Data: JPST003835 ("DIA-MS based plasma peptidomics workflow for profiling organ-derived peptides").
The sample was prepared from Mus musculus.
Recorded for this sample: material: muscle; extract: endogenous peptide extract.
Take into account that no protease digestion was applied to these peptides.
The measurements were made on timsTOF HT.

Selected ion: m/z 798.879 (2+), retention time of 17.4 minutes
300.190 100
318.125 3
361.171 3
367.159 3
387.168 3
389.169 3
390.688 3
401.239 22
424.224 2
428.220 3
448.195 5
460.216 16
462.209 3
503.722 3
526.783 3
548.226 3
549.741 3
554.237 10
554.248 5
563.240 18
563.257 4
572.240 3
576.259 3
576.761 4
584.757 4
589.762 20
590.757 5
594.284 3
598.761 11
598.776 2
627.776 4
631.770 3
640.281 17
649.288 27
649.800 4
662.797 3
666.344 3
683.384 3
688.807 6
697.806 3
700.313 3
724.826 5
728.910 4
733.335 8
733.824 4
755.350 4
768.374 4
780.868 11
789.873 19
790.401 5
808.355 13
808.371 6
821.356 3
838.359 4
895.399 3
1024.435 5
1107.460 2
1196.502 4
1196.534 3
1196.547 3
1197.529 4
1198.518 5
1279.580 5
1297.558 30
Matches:
1) RTSDYGQSETATPAL, probability 99%
Modifications: none; Matched intensity: 71%; Cleavages seen: 9 of 14; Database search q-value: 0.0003; Observed mass: 1595.743 Da
Matched peaks: 300.19: y(3) +PAL, 401.24: y(4) +T, 460.22: b(4), 808.36: b(7) +YGQ, 895.40: b(8) +S, 448.20: b(8)++, 1024.44: b(9) +E, 563.24: b(10)++ +T, 1196.53: b(11) +A, 598.76: b(11)++, 1297.56: b(12) +T, 649.29: b(12)++, 697.81: b(13)++ +P, 733.34: b(14)++ +A, 503.72: b(9)-H2O++, 1107.46: b(10)-H2O, 554.24: b(10)-H2O++, 589.76: b(11)-H2O++, 1279.58: b(12)-H2O, 640.28: b(12)-H2O++, 688.81: b(13)-H2O++, 724.83: b(14)-NH3++, 789.87: p-H2O++, 389.17: int(SETA)